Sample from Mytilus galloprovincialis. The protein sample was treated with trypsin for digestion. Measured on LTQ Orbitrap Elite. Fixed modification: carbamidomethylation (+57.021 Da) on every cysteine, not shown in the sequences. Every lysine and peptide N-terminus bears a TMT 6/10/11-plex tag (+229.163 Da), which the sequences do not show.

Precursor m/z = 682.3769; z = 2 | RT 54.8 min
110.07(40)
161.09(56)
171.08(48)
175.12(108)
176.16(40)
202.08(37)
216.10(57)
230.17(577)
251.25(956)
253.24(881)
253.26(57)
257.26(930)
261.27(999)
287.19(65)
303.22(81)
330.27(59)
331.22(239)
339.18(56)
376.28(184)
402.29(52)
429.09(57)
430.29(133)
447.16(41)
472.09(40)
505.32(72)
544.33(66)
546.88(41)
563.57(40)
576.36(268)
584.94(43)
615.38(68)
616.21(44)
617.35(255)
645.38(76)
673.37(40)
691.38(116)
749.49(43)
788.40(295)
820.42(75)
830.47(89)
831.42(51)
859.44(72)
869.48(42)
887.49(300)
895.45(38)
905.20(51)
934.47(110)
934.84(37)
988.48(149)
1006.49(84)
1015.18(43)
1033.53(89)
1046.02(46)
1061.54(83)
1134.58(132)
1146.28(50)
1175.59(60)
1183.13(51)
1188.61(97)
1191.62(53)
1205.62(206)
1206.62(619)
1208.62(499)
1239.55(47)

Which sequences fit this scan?
1. TVNEDAEK	0.99

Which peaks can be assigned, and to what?
230.17	tag ion
788.40	b(5)
576.36	y(3)
331.22	b(1)
376.28	y(1)
988.48	b(7)
430.29	b(2)
691.38	y(4)
934.47	y(6)
1033.53	y(7)
303.22	a(1)
645.38	a(4)
820.42	y(5)
859.44	b(6)
505.32	y(2)
544.33	b(3)
402.29	a(2)
673.37	b(4)

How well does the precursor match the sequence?
Referenced to the computed m/z of 682.3771, the error is -0.3 ppm.

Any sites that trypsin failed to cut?
None were missed.

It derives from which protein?
Dystonin (MGAL_10B065686, A0A8B6GZS7), residues 817 to 824.